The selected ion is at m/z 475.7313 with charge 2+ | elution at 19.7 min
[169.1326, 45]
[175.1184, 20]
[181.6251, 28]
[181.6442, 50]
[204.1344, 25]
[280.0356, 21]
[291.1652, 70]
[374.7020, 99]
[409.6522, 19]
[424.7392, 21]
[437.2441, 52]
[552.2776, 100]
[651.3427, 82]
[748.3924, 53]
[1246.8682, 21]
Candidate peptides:
#1 SDPVDVYR: 99%
PTMs: none | Matched intensity: 57% | Protein match: NADPH-dependent 1-acyldihydroxyacetone phosphate reductase (AYR1, P40471) | Measured neutral mass: 949.448 Da | Cleavage: one end was not made by the enzyme | Order taken from the database: S1-D2, V6-Y7
Fragment assignments:
[169.1326, 45] = ?
[175.1184, 20] = y1
[181.6251, 28] = ?
[181.6442, 50] = ?
[204.1344, 25] = ?
[280.0356, 21] = ?
[291.1652, 70] = ?
[374.7020, 99] = y6^2+
[409.6522, 19] = ?
[424.7392, 21] = ?
[437.2441, 52] = y3
[552.2776, 100] = y4
[651.3427, 82] = y5
[748.3924, 53] = y6
[1246.8682, 21] = ?

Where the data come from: organism=Saccharomyces cerevisiae. Sample details: strain: BY4741; material: isolated vacuoles; genotype: wild type; time: stationary phase. Enzyme used for proteolysis: trypsin. Mass spectrometer: Orbitrap Eclipse. Fragmentation method: HCD.